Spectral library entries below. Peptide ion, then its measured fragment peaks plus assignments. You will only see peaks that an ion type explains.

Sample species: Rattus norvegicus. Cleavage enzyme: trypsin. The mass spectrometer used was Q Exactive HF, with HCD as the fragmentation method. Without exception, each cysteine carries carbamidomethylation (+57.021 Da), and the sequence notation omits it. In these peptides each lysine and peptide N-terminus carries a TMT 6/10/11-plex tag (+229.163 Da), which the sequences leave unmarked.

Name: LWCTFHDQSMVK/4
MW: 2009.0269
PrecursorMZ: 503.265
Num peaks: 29
104.053 24 imm M
110.072 41 imm H
120.081 9 imm F
133.045 2 imm C(cam)
159.093 2 imm W
230.171 15 cleaved tag
238.176 3 y_2^2+
253.094 5 int HD
257.141 2 int FH-28
285.135 2 int FH
315.261 2 a_1
343.255 6 b_1
376.276 100 y_1
381.151 2 int HDQ
400.161 2 int FHD
468.184 1 int HDQS
475.345 58 y_2
529.335 4 b_2
537.777 6 b_6^2+
595.287 22 b_7^2+
606.388 4 y_3
650.809 1 b_8-17^2+
659.317 16 b_8^2+
661.338 1 y_9^2+
693.828 29 b_9-18^2+
702.833 18 b_9^2+
759.343 2 b_10-18^2+
790.409 6 b_4
937.483 13 b_5
Estimated confidence: 0.99

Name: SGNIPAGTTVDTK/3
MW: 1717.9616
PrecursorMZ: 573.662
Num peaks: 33
141.102 5 int PA-28
159.077 2 int GT
169.098 11 int PA
173.129 7 int TV-28
201.123 4 int TV
226.119 14 int PAG
230.170 20 cleaved tag
327.168 2 int PAGT
374.221 2 b_2
376.276 31 y_1
459.316 3 y_2-18
460.273 3 a_3
477.324 43 y_2
488.267 40 b_3
550.812 3 y_9-18^2+
559.813 3 y_9^2+
592.352 73 y_3
601.351 100 b_4
673.411 3 y_4-18
691.422 26 y_4
741.441 5 a_6
769.442 20 b_6
792.469 10 y_5
826.461 13 b_7
893.512 3 y_6
899.510 2 a_8
909.500 5 b_8-18
927.506 5 b_8
950.534 2 y_7
1003.566 3 y_8-18
1010.543 8 b_9-18
1021.579 2 y_8
1028.556 3 b_9
Estimated confidence: 0.99

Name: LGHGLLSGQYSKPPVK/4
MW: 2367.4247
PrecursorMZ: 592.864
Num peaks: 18
101.072 9 imm Q
110.072 97 imm H
136.076 77 imm Y
230.171 100 cleaved tag
269.171 30 b_3^2+
297.682 76 b_4^2+
335.228 12 y_4^2+
354.223 45 b_5^2+
376.276 93 y_1
410.768 11 b_6^2+
557.377 23 y_6^2+
572.395 13 y_3
638.903 17 y_7^2+
669.453 46 y_4
707.439 15 b_5
731.442 17 y_9^2+
774.965 42 y_10^2+
831.499 15 y_11^2+
Estimated confidence: 0.99

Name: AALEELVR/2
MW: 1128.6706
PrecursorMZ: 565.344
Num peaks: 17
102.055 7 imm E
158.093 15 y_1-17
175.119 100 y_1
230.170 66 cleaved tag
257.161 13 y_2-17
273.211 7 a_1
301.207 14 b_1
372.243 8 b_2
387.271 17 y_3
485.326 8 b_3
516.312 16 y_4
614.374 25 b_4
743.416 59 b_5
828.504 7 a_6
829.481 20 y_7
856.503 37 b_6
955.551 16 b_7
Estimated confidence: 0.99

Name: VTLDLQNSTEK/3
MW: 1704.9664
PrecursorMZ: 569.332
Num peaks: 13
101.072 18 imm Q
102.055 9 imm E
230.171 67 cleaved tag
329.241 5 b_1
376.276 100 y_1
487.309 6 y_2-18
505.320 20 y_2
563.324 4 parent-18^3+
606.372 6 y_3
658.403 42 b_4
693.391 4 y_4
771.476 9 b_5
899.531 5 b_6
Estimated confidence: 0.99

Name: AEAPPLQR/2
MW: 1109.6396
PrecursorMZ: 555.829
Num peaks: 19
101.072 16 imm Q
112.087 10 imm R-17
158.093 9 y_1-17
175.120 100 y_1
230.171 100 cleaved tag
273.214 6 a_1
286.151 21 y_2-17
301.208 21 b_1
402.254 10 a_2
430.250 56 b_2
501.289 97 b_3
546.825 9 parent-18^2+
593.342 16 y_5-17
598.337 21 b_4
610.371 41 y_5
681.410 37 y_6
808.474 30 b_6
810.447 27 y_7
936.529 21 b_7
Estimated confidence: 0.99